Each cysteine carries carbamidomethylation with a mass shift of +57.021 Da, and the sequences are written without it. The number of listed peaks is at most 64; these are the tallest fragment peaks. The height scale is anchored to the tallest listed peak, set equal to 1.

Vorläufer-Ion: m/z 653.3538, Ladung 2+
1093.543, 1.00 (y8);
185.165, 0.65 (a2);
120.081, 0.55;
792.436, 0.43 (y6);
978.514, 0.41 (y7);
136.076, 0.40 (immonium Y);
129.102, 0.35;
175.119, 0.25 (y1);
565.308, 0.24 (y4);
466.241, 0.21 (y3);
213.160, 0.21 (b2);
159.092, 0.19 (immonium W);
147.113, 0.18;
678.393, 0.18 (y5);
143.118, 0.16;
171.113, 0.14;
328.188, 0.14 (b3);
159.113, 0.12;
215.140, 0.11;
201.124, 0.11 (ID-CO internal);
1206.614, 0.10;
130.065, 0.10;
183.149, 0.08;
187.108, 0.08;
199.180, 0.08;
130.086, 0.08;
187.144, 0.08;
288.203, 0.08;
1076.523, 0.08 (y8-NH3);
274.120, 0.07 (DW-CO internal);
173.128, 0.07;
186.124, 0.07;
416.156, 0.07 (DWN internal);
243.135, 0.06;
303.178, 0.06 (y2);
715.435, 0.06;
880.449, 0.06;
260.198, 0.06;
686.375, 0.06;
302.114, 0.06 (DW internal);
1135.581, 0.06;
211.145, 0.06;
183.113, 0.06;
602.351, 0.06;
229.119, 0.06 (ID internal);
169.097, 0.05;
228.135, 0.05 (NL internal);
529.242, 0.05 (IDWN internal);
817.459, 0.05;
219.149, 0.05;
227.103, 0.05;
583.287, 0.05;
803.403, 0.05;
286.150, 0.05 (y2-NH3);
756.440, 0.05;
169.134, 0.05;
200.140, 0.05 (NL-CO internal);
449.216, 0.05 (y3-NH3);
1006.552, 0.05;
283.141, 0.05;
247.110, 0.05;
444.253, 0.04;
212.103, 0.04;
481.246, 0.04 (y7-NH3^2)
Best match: VIDWNLVYQR [high]
Elemental formula: C61H92N16O16
Monoisotopic mass: 1304.6877 Da
Error: +4.1 ppm
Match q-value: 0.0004
Order not fixed by the main ion series: V1-I2

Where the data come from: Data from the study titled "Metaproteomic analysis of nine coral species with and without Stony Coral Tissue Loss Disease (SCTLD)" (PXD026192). Sample conditions: organism: Meandrina meandrites; material: coral nubbin (tissue with skeleton). Enzymatic digestion was performed using trypsin. Measured on Orbitrap Fusion Lumos.